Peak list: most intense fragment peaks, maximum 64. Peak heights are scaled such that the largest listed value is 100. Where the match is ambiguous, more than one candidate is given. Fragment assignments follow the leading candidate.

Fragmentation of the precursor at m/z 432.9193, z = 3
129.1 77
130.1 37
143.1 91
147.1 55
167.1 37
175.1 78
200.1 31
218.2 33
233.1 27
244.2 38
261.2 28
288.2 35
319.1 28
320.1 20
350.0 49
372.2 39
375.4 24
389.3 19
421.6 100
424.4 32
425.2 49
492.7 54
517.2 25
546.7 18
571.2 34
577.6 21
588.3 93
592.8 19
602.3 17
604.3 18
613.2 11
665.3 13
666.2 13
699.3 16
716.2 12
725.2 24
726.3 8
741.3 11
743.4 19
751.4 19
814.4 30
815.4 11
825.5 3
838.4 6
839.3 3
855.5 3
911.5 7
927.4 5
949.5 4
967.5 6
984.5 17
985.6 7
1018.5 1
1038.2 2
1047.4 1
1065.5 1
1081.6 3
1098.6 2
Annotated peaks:
147.1 → y1+ +K
244.2 → y2+ +P
743.4 → y6+
814.4 → y7+ +A
927.4 → y8+ +I
984.5 → y9+ +G
492.7 → y9++
577.6 → y11++ +GL
613.2 → y12++ +A
143.1 → b2+ +AA
200.1 → b3+ +G
129.1 → y1-H2O+
425.2 → y4-H2O+
967.5 → y9-NH3+
233.1 → b6-H2O++
699.3 → b8-H2O+
372.2 → y3+ or y6++
815.4 → y7+ isotope
985.6 → y9+ isotope
Assignment: AAGLGIAYHAKPK
ID confidence: firm, 99%
Monoisotopic mass: 1295.7350 Da | Intensity explained: 41% | Cleavages seen: 9 of 12 | Neutral mass: 1295.736 Da | Residues whose order the peaks leave open: Y8-K11

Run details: The digest was prepared with trypsin. Fragmentation: HCD; instrument: Orbitrap Fusion. Low-resolution MS/MS; allow 0.5 m/z on fragment masses.